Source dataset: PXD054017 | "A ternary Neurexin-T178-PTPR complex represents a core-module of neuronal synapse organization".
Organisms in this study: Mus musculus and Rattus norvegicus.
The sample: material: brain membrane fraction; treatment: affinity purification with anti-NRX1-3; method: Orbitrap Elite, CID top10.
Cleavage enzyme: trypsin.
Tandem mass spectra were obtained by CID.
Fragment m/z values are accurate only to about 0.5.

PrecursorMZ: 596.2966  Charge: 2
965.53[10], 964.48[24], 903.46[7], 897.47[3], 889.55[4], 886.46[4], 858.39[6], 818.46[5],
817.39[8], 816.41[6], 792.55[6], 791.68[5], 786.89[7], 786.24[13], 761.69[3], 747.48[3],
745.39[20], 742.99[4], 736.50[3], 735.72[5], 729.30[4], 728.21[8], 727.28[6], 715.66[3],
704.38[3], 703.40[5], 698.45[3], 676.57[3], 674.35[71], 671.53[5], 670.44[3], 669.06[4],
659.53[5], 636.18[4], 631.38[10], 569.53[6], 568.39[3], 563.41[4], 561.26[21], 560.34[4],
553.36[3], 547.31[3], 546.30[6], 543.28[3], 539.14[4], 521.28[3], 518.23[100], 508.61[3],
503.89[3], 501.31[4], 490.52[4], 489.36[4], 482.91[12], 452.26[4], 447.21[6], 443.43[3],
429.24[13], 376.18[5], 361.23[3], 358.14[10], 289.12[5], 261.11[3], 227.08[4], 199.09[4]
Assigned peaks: {"b2": 289.12, "b3-18": 358.14, "b3": 376.18, "b4-18": 429.24, "b4": 447.21, "y4": 518.23, "b5-18": 543.28, "b5": 561.26, "y5": 631.38, "b6": 674.35, "y6": 745.39, "y7": 816.41, "y8-17": 886.46}
Ranking:
- (fo)-FISANLPC(cam)NK	90%
Molecular formula: C52H82N14O16S
Mass error: +2.7 ppm
Cleavages seen: 5 of 9